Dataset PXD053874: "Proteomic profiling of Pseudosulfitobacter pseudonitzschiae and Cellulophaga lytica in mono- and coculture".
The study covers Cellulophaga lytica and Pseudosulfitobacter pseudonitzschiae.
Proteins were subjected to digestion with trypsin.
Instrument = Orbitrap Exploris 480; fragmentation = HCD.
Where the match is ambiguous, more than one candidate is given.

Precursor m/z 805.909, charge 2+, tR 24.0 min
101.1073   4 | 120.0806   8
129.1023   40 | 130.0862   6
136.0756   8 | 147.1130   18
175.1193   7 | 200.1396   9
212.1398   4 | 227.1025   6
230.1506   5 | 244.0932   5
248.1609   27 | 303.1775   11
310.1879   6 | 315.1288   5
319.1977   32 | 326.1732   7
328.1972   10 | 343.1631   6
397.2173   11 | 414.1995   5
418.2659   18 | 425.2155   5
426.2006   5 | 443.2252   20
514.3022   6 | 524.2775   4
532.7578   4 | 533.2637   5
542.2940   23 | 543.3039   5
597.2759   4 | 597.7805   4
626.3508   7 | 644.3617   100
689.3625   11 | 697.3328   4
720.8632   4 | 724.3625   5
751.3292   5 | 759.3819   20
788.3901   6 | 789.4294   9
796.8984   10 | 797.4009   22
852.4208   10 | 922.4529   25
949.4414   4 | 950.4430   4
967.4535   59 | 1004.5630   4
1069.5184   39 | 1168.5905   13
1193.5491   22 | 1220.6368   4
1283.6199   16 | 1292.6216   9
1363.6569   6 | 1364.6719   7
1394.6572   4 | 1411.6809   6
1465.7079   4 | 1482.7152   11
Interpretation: KAQDVFYDPEVATK, high, 99%
Modified residues: none; Calculated mass: 1609.7988 Da; Share of listed intensity explained: 90%; Bond coverage: 13 of 13; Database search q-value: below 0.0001; Order not fixed by the main ion series: none
Assigned peaks: 147.11: y1; 248.16: y2; 319.20: y3; 418.27: y4; 644.36: y6; 759.38: y7; 922.45: y8; 1069.52: y9; 1168.59: y10; 1283.62: y11; 1411.68: y12; 1482.72: y13; 200.14: b2; 328.20: b3; 443.23: b4; 542.29: b5; 689.36: b6; 852.42: b7; 967.45: b8; 532.76: b9(2+); 1193.55: b10; 597.28: b10(2+); 1292.62: b11; 1363.66: b12; 129.10: y1-H2O; 130.09: y1-NH3; 230.15: y2-H2O; 626.35: y6-H2O; 1394.66: y12-NH3; 697.33: y12-H2O(2+); 310.19: b3-H2O; 425.22: b4-H2O; 426.20: b4-NH3; 949.44: b8-H2O; 101.11: a1; 514.30: a5; 796.90: precursor-H2O(2+); 797.40: precursor-NH3(2+); 227.10: internal-PE; 244.09: internal-QD; 315.13: internal-AQD; 326.17: internal-PEV; 343.16: internal-QDV; 414.20: internal-AQDV; 120.08: immonium F; 136.08: immonium Y; 533.26: b9(2+) 13C; 597.78: b10(2+) 13C; 950.44: b8-H2O 13C; 1364.67: b12 13C